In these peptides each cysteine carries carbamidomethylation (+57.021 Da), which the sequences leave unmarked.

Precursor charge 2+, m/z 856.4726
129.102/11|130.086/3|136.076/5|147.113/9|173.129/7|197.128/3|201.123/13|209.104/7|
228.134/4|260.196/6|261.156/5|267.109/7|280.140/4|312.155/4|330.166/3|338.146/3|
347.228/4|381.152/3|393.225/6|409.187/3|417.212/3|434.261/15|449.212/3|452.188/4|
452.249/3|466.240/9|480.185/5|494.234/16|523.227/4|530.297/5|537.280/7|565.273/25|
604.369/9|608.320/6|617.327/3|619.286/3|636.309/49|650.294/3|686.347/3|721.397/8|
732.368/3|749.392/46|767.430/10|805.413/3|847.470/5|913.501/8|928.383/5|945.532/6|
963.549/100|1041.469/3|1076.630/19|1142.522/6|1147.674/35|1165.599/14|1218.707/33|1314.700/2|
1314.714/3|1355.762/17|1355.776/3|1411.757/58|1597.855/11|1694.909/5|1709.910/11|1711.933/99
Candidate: INEHAAIPVYGISSLK 99%
Elemental formula: C78H126N20O23
Calculated monoisotopic mass: 1710.9305 Da
Precursor mass error: +0.1 ppm
Matched intensity: 79%
Cleavages seen: 13 of 15
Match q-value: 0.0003
Protein match: Uncharacterized protein (NEMVEDRAFT_v1g242083, A7S0Z5)
Residues: 53-68
Protein's organism: Nematostella vectensis
Precursor neutral mass: 1710.931 Da
Residues whose order the peaks leave open: I1-N2, P8-V9
Fragment ions: 129.102 = y1-H2O, 130.086 = y1-NH3, 136.076 = immonium Y, 147.113 = y1, 173.129 = internal IS-CO, 197.128 = internal PV, 201.123 = internal IS, 209.104 = internal HA, 228.134 = b2, 260.196 = y2, 267.109 = internal EH, 280.140 = internal HAA, 338.146 = internal EHA, 347.228 = y3, 381.152 = internal NEH, 393.225 = internal HAAI, 417.212 = internal PVYG, 434.261 = y4, 452.188 = internal NEHA, 466.240 = a4, 494.234 = b4, 530.297 = internal PVYGI, 537.280 = a5, 565.273 = b5, 604.369 = y6, 617.327 = internal PVYGIS, 619.286 = b6-NH3, 636.309 = b6, 721.397 = a7, 732.368 = b7-NH3, 749.392 = b7, 767.430 = y7, 847.470 = precursor-H2O++, 963.549 = y9, 1076.630 = y10, 1147.674 = y11, 1165.599 = b11, 1218.707 = y12, 1355.762 = y13, 1711.933 = precursor

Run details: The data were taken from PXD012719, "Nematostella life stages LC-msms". Derived from Nematostella vectensis. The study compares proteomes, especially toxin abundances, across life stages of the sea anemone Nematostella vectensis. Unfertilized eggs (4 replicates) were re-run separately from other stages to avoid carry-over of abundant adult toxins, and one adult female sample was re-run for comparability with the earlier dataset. Protein cleavage by trypsin. Acquired on Q Exactive. The software merged each recognised isotope cluster into one peak at charge 1.